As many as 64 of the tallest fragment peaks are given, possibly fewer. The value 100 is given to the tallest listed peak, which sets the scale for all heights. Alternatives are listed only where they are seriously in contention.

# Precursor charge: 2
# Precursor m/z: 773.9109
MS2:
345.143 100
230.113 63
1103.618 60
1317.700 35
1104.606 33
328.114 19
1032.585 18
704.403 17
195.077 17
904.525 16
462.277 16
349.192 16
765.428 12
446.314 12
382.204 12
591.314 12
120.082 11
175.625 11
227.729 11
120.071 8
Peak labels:
- 349.192: y3
- 462.277: y4
- 591.314: y5
- 704.403: y6
- 904.525: y8
- 1032.585: y9
- 1103.618: y10
- 1317.700: y12
- 230.113: b2
- 345.143: b3
- 328.114: b3-17
What it could be:
1. TQDVAQTVLEIAMK - firm
Modifications: none
Matched intensity: 75%
Source protein: Retinal-specific ATP-binding cassette transporter-like isoform X1 (LOC113505221, A0A7E5WS46)
Precursor neutral mass: 1545.807 Da

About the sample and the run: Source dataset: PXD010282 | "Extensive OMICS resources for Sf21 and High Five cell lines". Species in the dataset: Spodoptera frugiperda and Trichoplusia ni. Sample conditions: strain: High Five; material: cells; extract: tryptic peptides, high pH reversed-phase prefractionated; method: MaxQuant Andromeda peak list, HCD FTMS. Proteolytic enzyme: trypsin. The peak lists were processed by MaxQuant, which moves fragments of known charge to their 1+ m/z.